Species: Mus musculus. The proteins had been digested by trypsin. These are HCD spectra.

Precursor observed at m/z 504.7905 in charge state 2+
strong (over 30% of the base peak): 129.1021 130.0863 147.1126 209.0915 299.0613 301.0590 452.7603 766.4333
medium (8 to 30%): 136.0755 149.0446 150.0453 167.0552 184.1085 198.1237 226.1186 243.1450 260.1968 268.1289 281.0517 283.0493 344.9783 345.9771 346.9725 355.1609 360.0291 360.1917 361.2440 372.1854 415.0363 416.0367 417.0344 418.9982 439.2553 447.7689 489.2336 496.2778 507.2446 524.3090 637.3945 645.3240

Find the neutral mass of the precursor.
1007.566 Da, calculated as (m/z − 1.00728) × 2.

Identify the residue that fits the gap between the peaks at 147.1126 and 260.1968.
The two peaks differ by 113.0842; this matches leucine or isoleucine (L/I), residue mass 113.0841.

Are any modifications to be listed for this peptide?
No.

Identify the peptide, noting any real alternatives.
NKEIYTIK (confidence 99%)

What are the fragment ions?
129.1021 y(1)-H2O
766.4333 y(6)
147.1126 y(1)
130.0863 y(1)-NH3
637.3945 y(5)
226.1186 b(2)-NH3
524.3090 y(4)
447.7689 y(7)^2+
260.1968 y(2)
361.2440 y(3)
243.1450 b(2)
496.2778 precursor-NH3^2+
136.0755 immonium Y
372.1854 b(3)
355.1609 b(3)-NH3
439.2553 y(7)-NH3^2+
507.2446 EIYT internal

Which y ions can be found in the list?
y1, y2, y3, y4, y5, y6 and y7.

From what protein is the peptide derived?
F-box-like/WD repeat-containing protein TBL1XR1 (Tbl1xr1, Q8BHJ5), residues 391 to 398.